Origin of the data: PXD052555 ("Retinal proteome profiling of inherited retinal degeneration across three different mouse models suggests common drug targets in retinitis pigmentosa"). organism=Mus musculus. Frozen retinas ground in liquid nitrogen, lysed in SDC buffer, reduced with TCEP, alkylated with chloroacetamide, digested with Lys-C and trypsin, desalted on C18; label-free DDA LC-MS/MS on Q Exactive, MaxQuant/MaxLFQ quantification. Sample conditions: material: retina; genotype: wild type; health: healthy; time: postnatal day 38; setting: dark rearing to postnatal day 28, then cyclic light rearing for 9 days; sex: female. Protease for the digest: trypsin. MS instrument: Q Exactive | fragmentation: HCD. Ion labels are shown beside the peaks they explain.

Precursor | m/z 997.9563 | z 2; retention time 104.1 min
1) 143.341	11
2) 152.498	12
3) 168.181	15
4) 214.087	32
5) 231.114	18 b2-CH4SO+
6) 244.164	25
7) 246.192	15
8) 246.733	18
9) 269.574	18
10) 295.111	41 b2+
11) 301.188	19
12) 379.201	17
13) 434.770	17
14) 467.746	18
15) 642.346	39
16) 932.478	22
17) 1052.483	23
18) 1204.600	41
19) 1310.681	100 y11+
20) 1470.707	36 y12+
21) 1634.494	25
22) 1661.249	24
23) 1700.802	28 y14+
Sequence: FM(ox)TEC(cam)PSGQLTLYEFR
How sure: 60%
Observed mass: 1993.898 Da